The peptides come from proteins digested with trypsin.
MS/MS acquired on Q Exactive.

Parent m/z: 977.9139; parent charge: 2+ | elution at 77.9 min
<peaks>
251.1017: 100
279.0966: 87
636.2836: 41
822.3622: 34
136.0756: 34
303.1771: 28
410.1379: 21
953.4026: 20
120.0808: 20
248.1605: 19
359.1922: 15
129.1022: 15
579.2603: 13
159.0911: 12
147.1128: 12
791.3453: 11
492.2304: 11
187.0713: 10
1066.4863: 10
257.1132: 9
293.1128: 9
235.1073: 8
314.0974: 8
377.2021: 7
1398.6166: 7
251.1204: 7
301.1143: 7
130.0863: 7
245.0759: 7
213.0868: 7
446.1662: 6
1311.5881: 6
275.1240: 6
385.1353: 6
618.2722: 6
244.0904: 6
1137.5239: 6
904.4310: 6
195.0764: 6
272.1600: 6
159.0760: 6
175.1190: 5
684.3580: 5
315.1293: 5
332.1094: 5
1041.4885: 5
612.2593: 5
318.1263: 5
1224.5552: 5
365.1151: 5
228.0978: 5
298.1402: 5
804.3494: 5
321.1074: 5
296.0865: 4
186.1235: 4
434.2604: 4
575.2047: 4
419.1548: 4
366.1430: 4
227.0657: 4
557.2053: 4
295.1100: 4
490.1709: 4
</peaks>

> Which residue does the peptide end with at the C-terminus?
Lysine, written K.

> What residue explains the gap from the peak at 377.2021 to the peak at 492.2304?
The observed gap, 115.0283, agrees with the residue mass of aspartate (D), 115.0269.

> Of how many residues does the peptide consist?
17 residues in total.

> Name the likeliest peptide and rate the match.
#1 DYMFSSSALMWGSDETK (near certain, 99%)

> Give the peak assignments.
mz,ion
147.1128,y1
248.1605,y2
377.2021,y3
492.2304,y4
579.2603,y5
636.2836,y6
822.3622,y7
953.4026,y8
1066.4863,y9
1137.5239,y10
1224.5552,y11
1311.5881,y12
1398.6166,y13
279.0966,b2
410.1379,b3
557.2053,b4
129.1022,y1-18
130.0863,y1-17
359.1922,y3-18
618.2722,y6-18
804.3494,y7-18
251.1017,a2
159.0760,SA internal
227.0657,DE-18 internal
235.1073,FS internal
245.0759,DE internal
272.1600,SAL internal
295.1100,YM internal
314.0974,SDE-18 internal
318.1263,MW internal
332.1094,SDE internal
446.1662,WGSD internal
120.0808,immonium F
136.0756,immonium Y
159.0911,immonium W

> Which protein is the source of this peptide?
Oligopeptide/dipeptide ABC transporter, periplasmic peptide-binding protein, putative (TDE_0985, Q73P15), residues 114 to 130.

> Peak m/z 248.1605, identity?
The peak at m/z 248.1605 is the ion y2, which here means the last 2 residues (TK), charge 1+.